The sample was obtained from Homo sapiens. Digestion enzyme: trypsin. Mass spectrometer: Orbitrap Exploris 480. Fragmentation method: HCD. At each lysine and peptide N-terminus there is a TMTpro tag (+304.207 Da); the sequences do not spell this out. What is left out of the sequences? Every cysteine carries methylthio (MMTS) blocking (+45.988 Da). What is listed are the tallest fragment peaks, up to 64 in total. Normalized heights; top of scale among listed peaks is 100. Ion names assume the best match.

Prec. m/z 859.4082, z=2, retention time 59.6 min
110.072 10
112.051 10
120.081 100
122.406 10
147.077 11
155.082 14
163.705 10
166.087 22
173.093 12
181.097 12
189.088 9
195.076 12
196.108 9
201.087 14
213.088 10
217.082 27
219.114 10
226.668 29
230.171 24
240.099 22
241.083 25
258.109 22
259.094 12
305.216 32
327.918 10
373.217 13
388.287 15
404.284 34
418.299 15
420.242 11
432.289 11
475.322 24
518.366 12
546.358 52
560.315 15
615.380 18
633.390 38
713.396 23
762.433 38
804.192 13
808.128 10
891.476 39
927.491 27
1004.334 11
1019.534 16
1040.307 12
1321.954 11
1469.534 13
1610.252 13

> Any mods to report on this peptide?
Negative.

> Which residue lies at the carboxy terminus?
Phenylalanine [F].

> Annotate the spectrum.
y1 = 166.087, b1 = 404.284, b2 = 475.322, b3 = 546.358, b4 = 633.390, b5 = 762.433, b6 = 891.476, b7 = 1019.534, b4-H2O = 615.380, a3 = 518.366, internal-AE-CO = 173.093, internal-SE-CO = 189.088, internal-AE = 201.087, internal-SE = 217.082, internal-FA = 219.114, internal-EQ-H2O = 240.099, internal-EE-H2O = 241.083, internal-EQ = 258.109, internal-EE = 259.094, immonium F = 120.081, tag ion = 305.216

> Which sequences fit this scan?
VAASEEQEFAEGF (0.99)

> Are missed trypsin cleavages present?
Count: 0.

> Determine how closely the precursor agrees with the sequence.
Compared with the calculated m/z (859.4156), the error amounts to -8.7 ppm.

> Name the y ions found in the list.
y1.

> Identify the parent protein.
Transcription factor JunD (JUND, P17535), residues 128 to 140.